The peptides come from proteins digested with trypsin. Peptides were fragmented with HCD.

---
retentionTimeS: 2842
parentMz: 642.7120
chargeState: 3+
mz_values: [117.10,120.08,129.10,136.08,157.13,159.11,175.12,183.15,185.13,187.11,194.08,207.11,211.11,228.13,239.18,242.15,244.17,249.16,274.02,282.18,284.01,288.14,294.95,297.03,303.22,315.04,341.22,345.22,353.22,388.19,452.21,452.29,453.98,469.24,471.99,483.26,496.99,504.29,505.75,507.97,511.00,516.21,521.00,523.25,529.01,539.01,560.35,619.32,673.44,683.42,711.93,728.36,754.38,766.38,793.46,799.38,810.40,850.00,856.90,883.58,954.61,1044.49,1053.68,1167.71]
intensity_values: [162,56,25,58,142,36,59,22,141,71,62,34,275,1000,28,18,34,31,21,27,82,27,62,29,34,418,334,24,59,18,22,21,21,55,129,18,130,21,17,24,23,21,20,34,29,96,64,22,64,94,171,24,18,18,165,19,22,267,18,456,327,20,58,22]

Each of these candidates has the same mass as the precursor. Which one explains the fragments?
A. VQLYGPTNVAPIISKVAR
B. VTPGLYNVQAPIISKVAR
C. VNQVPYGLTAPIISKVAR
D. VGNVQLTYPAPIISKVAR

Answer: A
Matched b and y ions stand at 15 for A, 6 for B, 6 for C and 6 for D.

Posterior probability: 99%
Labelled peaks:
228.13 → b2
883.58 → y8
341.22 → b3
954.61 → y9
211.11 → b2-17
850.00 → y16^2
711.93 → y14^2
793.46 → y15^2
683.42 → y13^2
560.35 → y5
673.44 → y6
175.12 → y1
1053.68 → y10
136.08 → imm Y
282.18 → int(API)
345.22 → y3
1167.71 → y11
504.29 → b4
483.26 → int(PTNVA)
242.15 → int(QL)